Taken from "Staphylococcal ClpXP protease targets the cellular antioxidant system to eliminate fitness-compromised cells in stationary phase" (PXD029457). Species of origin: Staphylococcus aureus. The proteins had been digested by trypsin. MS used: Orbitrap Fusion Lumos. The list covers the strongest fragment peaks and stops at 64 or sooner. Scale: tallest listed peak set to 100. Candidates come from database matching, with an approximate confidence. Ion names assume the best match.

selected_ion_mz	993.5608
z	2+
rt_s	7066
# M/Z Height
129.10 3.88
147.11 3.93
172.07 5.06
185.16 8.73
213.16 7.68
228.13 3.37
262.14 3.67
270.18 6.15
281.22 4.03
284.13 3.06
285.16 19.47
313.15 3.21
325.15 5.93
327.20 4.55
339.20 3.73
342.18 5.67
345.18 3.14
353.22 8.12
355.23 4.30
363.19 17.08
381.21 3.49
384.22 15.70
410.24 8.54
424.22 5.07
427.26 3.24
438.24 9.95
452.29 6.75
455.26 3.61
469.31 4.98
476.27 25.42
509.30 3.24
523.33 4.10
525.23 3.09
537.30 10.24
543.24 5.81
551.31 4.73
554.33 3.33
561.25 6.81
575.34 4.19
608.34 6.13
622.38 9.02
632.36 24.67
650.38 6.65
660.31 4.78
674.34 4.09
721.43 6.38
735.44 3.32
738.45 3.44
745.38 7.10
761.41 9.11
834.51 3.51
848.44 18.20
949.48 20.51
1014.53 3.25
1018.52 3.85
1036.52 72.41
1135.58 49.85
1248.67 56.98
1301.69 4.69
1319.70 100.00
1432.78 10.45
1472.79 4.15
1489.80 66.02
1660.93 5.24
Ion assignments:
147.11	y(1)+ +K
262.14	y(2)+ +D
363.19	y(3)+ +T
476.27	y(4)+ +I
575.34	y(5)+ +V
632.36	y(6)+ +G
761.41	y(7)+ +E
848.44	y(8)+ +S
949.48	y(9)+ +T
1036.52	y(10)+ +S
1135.58	y(11)+ +V
1248.67	y(12)+ +L
1319.70	y(13)+ +A
1432.78	y(14)+ +I
1489.80	y(15)+ +G
213.16	b(2)+ +VL
327.20	b(3)+ +N
384.22	b(4)+ +G
554.33	b(6)+ +LG
738.45	b(8)+ +IA
129.10	y(1)-H2O+
345.18	y(3)-H2O+
1301.69	y(13)-H2O+
1472.79	y(15)-NH3+
537.30	b(6)-NH3+
650.38	b(7)-NH3+
721.43	b(8)-NH3+
834.51	b(9)-NH3+
185.16	a(2)+
172.07	int(NG)
228.13	int(LN)
270.18	int(GVI)
285.16	int(LNG)
342.18	int(NGLG)
355.23	int(LGIA)
Top candidate: VLNGLGIALVSTSEGVITDK, high
Chemical formula: C87H152N22O30; Calculated mass: 1985.1045 Da; Matched intensity: 81%; Backbone bonds with an ion: 18 of 19; Protein match: Small ribosomal subunit protein uS8 (rpsH, P66629); Location: 97-116; Taxon: Staphylococcus aureus; Order taken from the database: V1-L2